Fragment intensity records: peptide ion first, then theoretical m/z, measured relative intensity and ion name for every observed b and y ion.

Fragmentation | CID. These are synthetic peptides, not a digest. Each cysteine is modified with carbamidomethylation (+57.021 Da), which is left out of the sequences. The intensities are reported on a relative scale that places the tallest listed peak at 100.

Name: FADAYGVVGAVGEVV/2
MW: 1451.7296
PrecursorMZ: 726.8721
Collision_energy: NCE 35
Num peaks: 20
217.155 15 y(2)
334.140 15 b(3)
403.219 31 y(4)
405.177 8 b(4)
502.287 23 y(5)
568.240 31 b(5)
573.324 15 y(6)
625.262 12 b(6)
630.346 96 y(7)
823.398 100 b(8)
828.483 8 y(9)
880.420 12 b(9)
885.504 35 y(10)
951.457 35 b(10)
1048.567 15 y(11)
1050.526 88 b(11)
1107.547 8 b(12)
1119.604 19 y(12)
1236.589 54 b(13)
1335.658 8 b(14)

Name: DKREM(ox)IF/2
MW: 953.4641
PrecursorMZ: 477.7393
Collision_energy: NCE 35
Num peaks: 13
166.086 15 y(1)
244.129 1 b(2)
265.140 1 b(4)++
279.170 8 y(2)
338.658 5 b(5)++
395.200 100 b(6)++
400.230 8 b(3)
420.226 93 y(6)++
426.206 4 y(3)
529.273 11 b(4)
676.308 15 b(5)
711.349 11 y(5)
789.392 15 b(6)

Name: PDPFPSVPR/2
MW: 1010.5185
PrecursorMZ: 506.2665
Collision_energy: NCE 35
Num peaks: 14
213.087 27 b(2)
272.172 4 y(2)
278.166 4 y(5)++
310.140 2 b(3)
351.700 2 y(6)++
400.227 100 y(7)++
457.208 29 b(4)
458.272 7 y(4)
554.261 1 b(5)
555.325 71 y(5)
702.393 5 y(6)
740.361 2 b(7)
799.446 86 y(7)
914.473 2 y(8)

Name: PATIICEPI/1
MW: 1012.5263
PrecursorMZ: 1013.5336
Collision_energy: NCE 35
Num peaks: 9
383.229 4 b(4)
496.313 10 b(5)
518.228 3 y(4)
631.312 3 y(5)
656.344 10 b(6)
744.396 2 y(6)
785.386 100 b(7)
845.444 2 y(7)
882.439 14 b(8)

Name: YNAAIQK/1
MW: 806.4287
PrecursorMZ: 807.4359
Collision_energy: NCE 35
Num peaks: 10
275.171 52 y(2)
278.114 37 b(2)
349.151 77 b(3)
388.255 82 y(3)
420.188 93 b(4)
459.293 47 y(4)
530.330 87 y(5)
533.272 100 b(5)
644.373 70 y(6)
661.330 73 b(6)

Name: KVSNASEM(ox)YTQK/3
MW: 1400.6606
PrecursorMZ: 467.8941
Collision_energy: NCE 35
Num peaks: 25
147.113 14 y(1)
228.171 5 b(2)
250.645 5 b(5)++
270.145 5 y(4)++
275.171 14 y(2)
294.161 32 b(6)++
343.663 41 y(5)++
358.682 14 b(7)++
376.219 41 y(3)
408.184 32 y(6)++
429.246 14 b(4)
432.200 23 b(8)++
451.700 32 y(7)++
487.218 9 y(8)++
500.283 64 b(5)
513.732 23 b(9)++
539.282 82 y(4)
564.255 55 b(10)++
587.315 59 b(6)
628.285 100 b(11)++
686.318 68 y(5)
716.357 23 b(7)
815.360 41 y(6)
863.393 5 b(8)
902.392 9 y(7)

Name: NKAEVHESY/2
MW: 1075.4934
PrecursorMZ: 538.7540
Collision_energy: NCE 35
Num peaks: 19
182.081 17 y(1)
243.145 21 b(2)
268.111 3 y(4)++
269.113 24 y(2)
314.182 14 b(3)
340.180 13 b(6)++
382.167 3 y(6)++
398.156 11 y(3)
404.701 55 b(7)++
443.225 30 b(4)
448.217 98 b(8)++
481.733 18 y(8)++
542.293 2 b(5)
634.283 37 y(5)
679.352 41 b(6)
763.326 28 y(6)
808.395 30 b(7)
834.363 100 y(7)
895.427 3 b(8)

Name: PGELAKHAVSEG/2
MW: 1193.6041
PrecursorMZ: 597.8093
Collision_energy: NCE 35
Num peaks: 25
284.124 12 b(3)
292.114 14 y(3)
300.143 3 y(6)++
364.190 3 y(7)++
367.203 5 b(7)++
391.182 7 y(4)
397.208 17 b(4)
399.709 5 y(8)++
402.722 3 b(8)++
452.256 47 b(9)++
462.219 14 y(5)
468.245 22 b(5)
495.772 40 b(10)++
520.772 17 y(10)++
549.283 33 y(11)++
560.293 100 b(11)++
727.373 14 y(7)
733.399 5 b(7)
798.410 24 y(8)
804.436 22 b(8)
903.505 59 b(9)
911.495 12 y(9)
990.537 7 b(10)
1040.537 3 y(10)
1097.559 3 y(11)

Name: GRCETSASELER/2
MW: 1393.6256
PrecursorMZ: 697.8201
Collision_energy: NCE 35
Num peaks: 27
214.130 7 b(2)
304.162 6 y(2)
346.145 4 b(6)++
374.160 8 b(3)
396.198 2 y(7)++
417.246 55 y(3)
425.180 1 b(8)++
489.701 2 b(9)++
503.203 35 b(4)
511.243 2 y(9)++
546.288 12 y(4)
591.259 4 y(10)++
604.251 8 b(5)
610.764 1 b(11)++
633.320 34 y(5)
669.309 7 y(11)++
691.283 3 b(6)
704.357 22 y(6)
762.320 18 b(7)
791.389 59 y(7)
849.352 17 b(8)
892.437 100 y(8)
978.395 97 b(9)
1021.480 34 y(9)
1091.479 29 b(10)
1181.510 47 y(10)
1220.521 72 b(11)

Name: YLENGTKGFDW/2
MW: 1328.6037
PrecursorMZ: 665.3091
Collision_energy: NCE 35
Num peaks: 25
205.097 24 y(1)
277.155 41 b(2)
320.124 52 y(2)
403.706 2 b(7)++
406.197 16 b(3)
432.217 1 b(8)++
467.193 3 y(3)
505.751 5 b(9)++
520.240 12 b(4)
524.214 13 y(4)
527.235 12 y(9)++
563.264 79 b(10)++
577.262 7 b(5)
583.777 43 y(10)++
652.309 16 y(5)
678.309 5 b(6)
753.357 19 y(6)
806.404 17 b(7)
810.378 36 y(7)
863.426 6 b(8)
924.421 62 y(8)
1010.494 68 b(9)
1053.464 100 y(9)
1125.521 95 b(10)
1166.548 5 y(10)